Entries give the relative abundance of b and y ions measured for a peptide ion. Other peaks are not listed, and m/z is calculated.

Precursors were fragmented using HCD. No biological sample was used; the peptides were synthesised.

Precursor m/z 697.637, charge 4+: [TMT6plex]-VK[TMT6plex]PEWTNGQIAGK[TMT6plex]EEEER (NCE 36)
[
175.119:100 [y1+]
304.162:100 [y2+]
329.239:40 [b1+]
343.752:100 [b2++]
433.204:20 [y3+]
456.800:100 [b4++]
549.839:60 [b5++]
562.247:20 [y4+]
588.807:40 [y8++]
600.363:40 [b6++]
645.349:40 [y9++]
657.385:40 [b7++]
685.895:40 [b8++]
737.889:40 [y11++]
749.925:80 [b9++]
785.781:20 [b15+++]
794.910:40 [y12++]
806.467:40 [b10++]
820.436:60 [y17+++]
828.795:80 [b16+++]
845.434:60 [y13++]
871.809:80 [b17+++]
938.474:40 [y14++]
1051.521:80 [y16++]
1176.606:20 [y8+]
]

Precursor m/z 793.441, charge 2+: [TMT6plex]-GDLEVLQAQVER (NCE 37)
[
175.119:72 [y1+]
287.192:10 [b1+]
304.162:7 [y2+]
402.219:91 [b2+]
403.230:14 [y3+]
515.303:22 [b3+]
531.289:8 [y4+]
602.326:16 [y5+]
644.345:97 [b4+]
730.384:16 [y6+]
743.414:100 [b5+]
843.468:24 [y7+]
856.498:57 [b6+]
942.537:33 [y8+]
984.556:35 [b7+]
1055.593:22 [b8+]
1071.579:19 [y9+]
1183.652:14 [b9+]
1184.663:59 [y10+]
1299.690:10 [y11+]
1411.763:14 [b11+]
]

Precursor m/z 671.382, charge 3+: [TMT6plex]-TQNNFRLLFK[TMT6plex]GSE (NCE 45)
[
148.060:22 [y1+]
235.092:14 [y2+]
331.218:99 [b1+]
459.276:89 [b2+]
495.770:49 [b6++]
552.312:11 [b7++]
573.319:82 [b3+]
589.858:6 [y8++]
608.854:10 [b8++]
649.372:66 [y4+]
663.393:4 [y9++]
682.388:8 [b9++]
687.362:100 [b4+]
720.414:4 [y10++]
777.435:7 [y11++]
796.440:69 [y5+]
834.431:33 [b5+]
841.465:8 [y12++]
909.524:34 [y6+]
990.532:6 [b6+]
1022.608:27 [y7+]
1363.768:4 [b9+]
]

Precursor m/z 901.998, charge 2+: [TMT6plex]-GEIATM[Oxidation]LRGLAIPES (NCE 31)
[
235.092:3 [y2+]
287.192:6 [b1+]
332.145:100 [y3+]
416.234:27 [b2+]
445.229:6 [y4+]
529.318:15 [b3+]
559.315:7 [b8++]
587.826:2 [b9++]
600.355:13 [b4+]
644.368:5 [b10++]
679.887:33 [b11++]
701.403:8 [b5+]
736.429:100 [b12++]
784.955:5 [b13++]
842.473:3 [y8+]
849.477:45 [b14++]
955.557:4 [y9+]
961.523:3 [b7+]
1203.640:3 [y11+]
1274.677:5 [y12+]
1358.766:3 [b11+]
1387.761:3 [y13+]
1471.850:12 [b12+]
]

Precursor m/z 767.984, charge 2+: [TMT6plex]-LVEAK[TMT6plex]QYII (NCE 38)
[
343.254:52 [b1+]
442.323:26 [b2+]
500.334:30 [b5++]
564.363:70 [b6++]
571.365:28 [b3+]
642.402:16 [b4+]
645.895:100 [b7++]
702.437:46 [b8++]
893.566:9 [y5+]
964.603:15 [y6+]
999.660:4 [b5+]
1093.646:15 [y7+]
1192.714:18 [y8+]
]

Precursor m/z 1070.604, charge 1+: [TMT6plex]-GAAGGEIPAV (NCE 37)
[
286.176:6 [y3+]
287.192:7 [b1+]
358.229:15 [b2+]
429.266:12 [b3+]
486.287:9 [b4+]
543.309:21 [b5+]
672.351:100 [b6+]
785.435:14 [b7+]
882.488:1 [b8+]
]

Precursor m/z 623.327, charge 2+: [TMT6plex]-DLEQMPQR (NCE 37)
[
175.119:51 [y1+]
303.178:2 [y2+]
345.197:42 [b1+]
400.230:26 [y3+]
458.281:17 [b2+]
531.271:11 [y4+]
587.324:53 [b3+]
659.329:29 [y5+]
715.382:100 [b4+]
788.372:15 [y6+]
846.423:67 [b5+]
901.456:62 [y7+]
943.476:2 [b6+]
1071.534:15 [b7+]
]